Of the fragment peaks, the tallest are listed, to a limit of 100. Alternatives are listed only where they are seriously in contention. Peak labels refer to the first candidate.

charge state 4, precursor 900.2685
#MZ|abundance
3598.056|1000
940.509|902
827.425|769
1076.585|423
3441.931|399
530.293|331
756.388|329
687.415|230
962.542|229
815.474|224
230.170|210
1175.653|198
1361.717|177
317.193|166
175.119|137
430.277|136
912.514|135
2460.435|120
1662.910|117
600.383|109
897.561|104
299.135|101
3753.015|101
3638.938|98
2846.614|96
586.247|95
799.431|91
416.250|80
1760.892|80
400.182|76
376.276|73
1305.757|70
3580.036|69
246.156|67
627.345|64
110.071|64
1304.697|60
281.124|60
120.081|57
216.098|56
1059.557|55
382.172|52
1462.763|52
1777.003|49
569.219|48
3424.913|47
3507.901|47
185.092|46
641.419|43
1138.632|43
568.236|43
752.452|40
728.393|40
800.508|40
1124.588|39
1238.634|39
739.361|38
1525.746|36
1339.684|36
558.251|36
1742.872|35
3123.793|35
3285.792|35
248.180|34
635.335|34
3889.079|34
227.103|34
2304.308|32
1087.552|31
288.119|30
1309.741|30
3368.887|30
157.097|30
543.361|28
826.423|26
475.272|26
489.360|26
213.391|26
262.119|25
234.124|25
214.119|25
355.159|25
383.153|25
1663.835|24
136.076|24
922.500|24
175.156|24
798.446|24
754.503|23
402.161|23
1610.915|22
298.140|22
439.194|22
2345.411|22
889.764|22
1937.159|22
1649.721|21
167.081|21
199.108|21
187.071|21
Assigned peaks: 376.276 (y1 +K[TMT6plex]) | 752.452 (y4 +VYN) | 1138.632 (y8) | 1610.915 (y10 +K[TMT6plex]D) | 3123.793 (y22) | 475.272 (b3 +[TMT6plex]-GST) | 1305.757 (b9) | 1662.910 (b12 +LED) | 2345.411 (b16) | 2460.435 (b17 +D) | 2846.614 (b21) | 3598.056 (precursor) | 136.076 (Imm-Y) | 230.170 (whole tag)
Top hit: [TMT6plex]-GSTPYGGVK[TMT6plex]LEDLIVK[TMT6plex]DGLTDVYNK[TMT6plex], 0.90
Mods: a TMT 6/10/11-plex tag on the N-terminus, a TMT 6/10/11-plex tag on K9, a TMT 6/10/11-plex tag on K16 and a TMT 6/10/11-plex tag on K25
Chemical formula: C152[13C]16H273N33[15N]4O48
Monoisotopic mass: 3597.0477 Da
Error: -0.8 ppm
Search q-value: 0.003
Source protein: Acetyl-CoA acetyltransferase, mitochondrial (ACAT1, P24752)
Residues: 166-190
Residues whose order the peaks leave open: G1-T3, P4-K9, L10-D12, L13-V15, G18-D21, V22-N24

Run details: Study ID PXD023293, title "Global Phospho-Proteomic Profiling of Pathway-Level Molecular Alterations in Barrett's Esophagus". The biological material was derived from Homo sapiens. Recorded for this sample: material: esophageal biopsy; multiplexed: Barrett's esophagus, paired adjacent normal and non-Barrett's control biopsies. Proteins were cut into peptides with trypsin. Data were collected on Q Exactive HF-X. Fragments with a clear isotope pattern were recalculated as singly charged ions.